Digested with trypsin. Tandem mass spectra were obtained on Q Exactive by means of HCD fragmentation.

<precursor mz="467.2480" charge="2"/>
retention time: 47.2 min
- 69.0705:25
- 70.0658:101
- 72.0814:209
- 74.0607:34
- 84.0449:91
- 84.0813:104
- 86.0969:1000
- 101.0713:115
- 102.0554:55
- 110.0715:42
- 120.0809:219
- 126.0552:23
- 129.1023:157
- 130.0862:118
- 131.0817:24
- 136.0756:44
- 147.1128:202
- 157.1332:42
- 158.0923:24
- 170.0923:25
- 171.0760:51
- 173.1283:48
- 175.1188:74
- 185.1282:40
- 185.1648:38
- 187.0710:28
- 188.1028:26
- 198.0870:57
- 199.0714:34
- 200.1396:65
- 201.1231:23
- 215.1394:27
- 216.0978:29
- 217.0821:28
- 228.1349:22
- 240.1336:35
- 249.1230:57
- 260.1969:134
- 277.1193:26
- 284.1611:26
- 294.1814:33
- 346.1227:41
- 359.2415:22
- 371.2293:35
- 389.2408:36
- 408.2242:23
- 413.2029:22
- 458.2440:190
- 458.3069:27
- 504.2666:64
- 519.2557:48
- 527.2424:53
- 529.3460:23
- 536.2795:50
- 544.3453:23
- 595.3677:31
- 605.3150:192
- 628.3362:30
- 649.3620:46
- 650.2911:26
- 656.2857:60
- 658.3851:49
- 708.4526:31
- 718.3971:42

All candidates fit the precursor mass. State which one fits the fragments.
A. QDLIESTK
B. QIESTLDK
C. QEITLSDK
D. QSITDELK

D = QSITDELK.

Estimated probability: 0.99
Assigned peaks: y1+ at 147.1128, y2+ at 260.1969, y3+ at 389.2408, y4+ at 504.2666, y5+ at 605.3150, y6+ at 718.3971, b2+ at 216.0978, y1-H2O+ at 129.1023, y1-NH3+ at 130.0862, y3-H2O+ at 371.2293, b2-H2O+ at 198.0870, b2-NH3+ at 199.0714, b4-NH3+ at 413.2029, b5-H2O+ at 527.2424, b6-H2O+ at 656.2857, a1+ at 101.0713, a2+ at 188.1028, parent-H2O++ at 458.2440, internal SI-CO at 173.1283, internal SI at 201.1231, internal IT at 215.1394, internal TD at 217.0821, internal TDE at 346.1227, immonium T at 74.0607, immonium E-H2O at 84.0449, immonium K-NH3 at 84.0813, immonium L/I at 86.0969, immonium E at 102.0554